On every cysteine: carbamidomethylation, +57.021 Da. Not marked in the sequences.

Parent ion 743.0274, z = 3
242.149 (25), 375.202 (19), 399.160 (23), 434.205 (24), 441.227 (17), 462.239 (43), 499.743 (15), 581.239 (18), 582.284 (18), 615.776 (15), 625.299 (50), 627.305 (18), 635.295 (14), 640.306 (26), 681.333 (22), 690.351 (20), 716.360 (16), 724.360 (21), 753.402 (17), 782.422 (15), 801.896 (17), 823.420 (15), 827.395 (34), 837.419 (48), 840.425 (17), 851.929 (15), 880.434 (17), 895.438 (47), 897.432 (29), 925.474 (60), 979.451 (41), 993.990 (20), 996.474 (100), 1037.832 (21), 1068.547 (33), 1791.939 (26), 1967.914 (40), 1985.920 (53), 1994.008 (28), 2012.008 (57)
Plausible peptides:
1) IQPWDLSIDYTGNVYSPMK (secure)
Modified residues: none; Theoretical neutral mass: 2226.0667 Da; Share of listed intensity explained: 48%; Observed mass: 2226.060 Da; Residues the ladder does not order: I1-Q2, P3-D5, I8-D9, G12-N13, P17-K19
Peak identities: y_3 375.202; y_4 462.239; y_5 625.299; y_6 724.360; y_8 895.438; y_9 996.474; y_17 1985.920; b_2 242.149; b_5 640.306; b_6 753.402; b_7 840.425; b_9 1068.547; y_9-NH3 979.451; y_17-H2O 1967.914; internal GNVY 434.205

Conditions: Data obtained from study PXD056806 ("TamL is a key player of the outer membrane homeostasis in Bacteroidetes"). Source species: Flavobacterium johnsoniae. Sample details: medium: CYE medium. Enzyme: trypsin. Instrument of acquisition: timsTOF Pro.